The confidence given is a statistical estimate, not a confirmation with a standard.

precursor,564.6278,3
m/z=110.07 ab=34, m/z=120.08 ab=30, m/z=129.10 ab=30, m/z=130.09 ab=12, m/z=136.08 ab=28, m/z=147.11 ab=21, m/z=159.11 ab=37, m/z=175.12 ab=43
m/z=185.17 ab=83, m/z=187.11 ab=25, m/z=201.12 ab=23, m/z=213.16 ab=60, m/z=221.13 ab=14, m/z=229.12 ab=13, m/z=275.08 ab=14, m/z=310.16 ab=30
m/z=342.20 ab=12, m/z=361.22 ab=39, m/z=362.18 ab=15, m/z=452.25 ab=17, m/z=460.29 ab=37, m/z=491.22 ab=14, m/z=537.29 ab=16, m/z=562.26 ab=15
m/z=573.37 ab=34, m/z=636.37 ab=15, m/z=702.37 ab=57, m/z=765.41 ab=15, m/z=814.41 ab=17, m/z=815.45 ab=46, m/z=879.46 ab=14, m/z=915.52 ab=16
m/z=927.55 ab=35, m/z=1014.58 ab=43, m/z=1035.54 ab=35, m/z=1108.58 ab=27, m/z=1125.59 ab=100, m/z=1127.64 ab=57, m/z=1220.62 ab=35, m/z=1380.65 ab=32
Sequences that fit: {"VLVC[Carbamidomethyl]GGAGYIGSHFVR": "90%"}
Mods: carbamidomethylation on C4
Molecular formula: C76H118N22O20S
Calculated monoisotopic mass: 1690.8613 Da
Precursor error: +0.1 ppm
Bonds covered: 7 of 15
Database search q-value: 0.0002
Source protein: UDP-glucose 4-epimerase (Tb11.02.0330, Q386N7)
Location: 3-18
Taxon: Trypanosoma brucei
Fragment matches: 175.12 = y1 +R, 702.37 = y6, 815.45 = y7 +I, 1035.54 = y9 +GY, 1220.62 = y12 +GGA, 1380.65 = y13 +C[Carbamidomethyl], 213.16 = b2 +VL, 185.17 = a2, 275.08 = internal C[Carbamidomethyl]GG, 110.07 = Imm-H, 120.08 = Imm-F, 136.08 = Imm-Y

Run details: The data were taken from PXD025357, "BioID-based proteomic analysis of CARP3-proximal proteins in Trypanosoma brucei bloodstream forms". The sample originates from Trypanosoma brucei. Sample details: material: cells; time: bloodstream form. Proteins were proteolysed with trypsin. Measured on Q Exactive. The software merged each recognised isotope cluster into one peak at charge 1.